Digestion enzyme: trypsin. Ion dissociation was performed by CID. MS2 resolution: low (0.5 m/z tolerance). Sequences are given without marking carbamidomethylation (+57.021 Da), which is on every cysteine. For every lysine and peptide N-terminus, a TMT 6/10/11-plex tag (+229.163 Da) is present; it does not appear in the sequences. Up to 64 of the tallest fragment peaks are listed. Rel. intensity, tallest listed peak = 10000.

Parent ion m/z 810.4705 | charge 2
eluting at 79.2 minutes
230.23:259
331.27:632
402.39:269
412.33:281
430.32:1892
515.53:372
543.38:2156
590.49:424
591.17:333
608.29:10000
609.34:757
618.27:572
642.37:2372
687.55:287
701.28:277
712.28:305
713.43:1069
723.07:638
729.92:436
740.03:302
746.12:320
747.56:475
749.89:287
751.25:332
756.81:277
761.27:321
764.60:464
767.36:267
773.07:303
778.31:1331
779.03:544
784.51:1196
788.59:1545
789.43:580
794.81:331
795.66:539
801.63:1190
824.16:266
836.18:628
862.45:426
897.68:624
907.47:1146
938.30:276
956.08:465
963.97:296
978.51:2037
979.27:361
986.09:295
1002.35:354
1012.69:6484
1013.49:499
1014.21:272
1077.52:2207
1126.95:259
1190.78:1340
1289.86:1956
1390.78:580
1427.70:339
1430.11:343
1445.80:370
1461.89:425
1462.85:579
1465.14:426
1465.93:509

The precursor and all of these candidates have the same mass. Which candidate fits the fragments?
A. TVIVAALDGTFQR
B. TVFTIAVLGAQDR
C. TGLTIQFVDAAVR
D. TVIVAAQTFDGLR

TVIVAALDGTFQR, choice A. Looking at matched b and y ions, we get 17 for A, 6 for B, 3 for C and 14 for D.

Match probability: 0.99
Peak labels:
  608.29 y_5
  907.47 y_8
  978.51 y_9
  1077.52 y_10
  1190.78 y_11
  1289.86 y_12
  331.27 b_1
  430.32 b_2
  543.38 b_3
  642.37 b_4
  713.43 b_5
  784.51 b_6
  897.68 b_7
  1012.69 b_8
  1445.80 b_12
  412.33 b_2-H2O
  1427.70 b_12-H2O
  402.39 a_2
  515.53 a_3
  801.63 parent-H2O(2+)
  609.34 y_5 M+1